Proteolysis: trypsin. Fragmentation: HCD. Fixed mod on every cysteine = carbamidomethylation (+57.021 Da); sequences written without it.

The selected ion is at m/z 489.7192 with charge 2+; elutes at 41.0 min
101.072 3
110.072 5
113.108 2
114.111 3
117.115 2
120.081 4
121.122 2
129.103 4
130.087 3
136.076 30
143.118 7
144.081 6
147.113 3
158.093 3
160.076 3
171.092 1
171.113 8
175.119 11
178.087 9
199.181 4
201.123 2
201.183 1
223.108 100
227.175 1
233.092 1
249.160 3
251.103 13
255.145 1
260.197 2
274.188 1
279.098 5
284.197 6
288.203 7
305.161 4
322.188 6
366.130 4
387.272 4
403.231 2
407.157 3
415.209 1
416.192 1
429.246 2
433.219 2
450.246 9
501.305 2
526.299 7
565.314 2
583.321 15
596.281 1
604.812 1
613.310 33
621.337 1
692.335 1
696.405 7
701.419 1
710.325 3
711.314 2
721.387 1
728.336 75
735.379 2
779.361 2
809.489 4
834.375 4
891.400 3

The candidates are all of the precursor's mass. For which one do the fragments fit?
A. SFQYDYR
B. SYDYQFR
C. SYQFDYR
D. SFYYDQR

Selected: B, SYDYQFR. How many b and y ions does each candidate match? 2 for A, 8 for B, 4 for C and 2 for D.

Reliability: 0.99
Assignments: y1 +R at 175.119 | y2 +F at 322.188 | y3 +Q at 450.246 | y4 +Y at 613.310 | y5 +D at 728.336 | y6 +Y at 891.400 | b2 +SY at 251.103 | b3 +D at 366.130 | y1-NH3 at 158.093 | y2-NH3 at 305.161 | y3-NH3 at 433.219 | y4-NH3 at 596.281 | y5-H2O at 710.325 | y5-NH3 at 711.314 | b2-H2O at 233.092 | a2 at 223.108 | int(YD) at 279.098 | int(DYQ) at 407.157 | imm Q at 101.072 | imm F at 120.081 | imm Y at 136.076